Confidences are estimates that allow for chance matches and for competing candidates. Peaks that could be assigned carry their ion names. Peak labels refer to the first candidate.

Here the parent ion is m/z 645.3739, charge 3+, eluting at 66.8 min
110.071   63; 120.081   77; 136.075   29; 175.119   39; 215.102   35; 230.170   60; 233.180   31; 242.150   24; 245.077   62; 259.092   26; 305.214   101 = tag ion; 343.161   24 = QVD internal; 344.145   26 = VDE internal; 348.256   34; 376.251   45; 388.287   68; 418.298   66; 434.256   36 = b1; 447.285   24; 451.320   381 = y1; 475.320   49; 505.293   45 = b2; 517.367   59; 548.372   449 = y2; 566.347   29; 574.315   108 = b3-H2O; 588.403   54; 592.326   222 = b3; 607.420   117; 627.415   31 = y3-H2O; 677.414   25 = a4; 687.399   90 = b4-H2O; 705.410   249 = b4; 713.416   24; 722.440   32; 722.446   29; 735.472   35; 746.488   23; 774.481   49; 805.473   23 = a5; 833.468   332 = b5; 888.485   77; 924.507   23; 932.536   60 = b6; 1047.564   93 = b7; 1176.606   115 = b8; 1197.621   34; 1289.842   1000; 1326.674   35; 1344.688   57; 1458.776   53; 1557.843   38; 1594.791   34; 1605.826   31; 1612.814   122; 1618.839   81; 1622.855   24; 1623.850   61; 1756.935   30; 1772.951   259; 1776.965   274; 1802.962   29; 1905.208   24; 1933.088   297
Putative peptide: [+304.2071]-EASLQVDELPPK[+304.2071] [0.99]
Mods: a TMTpro tag on the N-terminus and a TMTpro tag on K12
Formula: C74[13C]14H146N16[15N]4O27
Theoretical neutral mass: 1933.1017 Da
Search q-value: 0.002
Source protein: Contactin associated protein family member 4 (Cntnap4, A0ABK0L7V6)
Protein's organism: Rattus norvegicus
Order not shown by the fragments: L9-P10

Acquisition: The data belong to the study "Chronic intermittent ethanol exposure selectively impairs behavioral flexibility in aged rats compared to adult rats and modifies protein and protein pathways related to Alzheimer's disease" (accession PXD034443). Sample from Rattus norvegicus. The protein sample was treated with trypsin for digestion. Instrument: Q Exactive HF.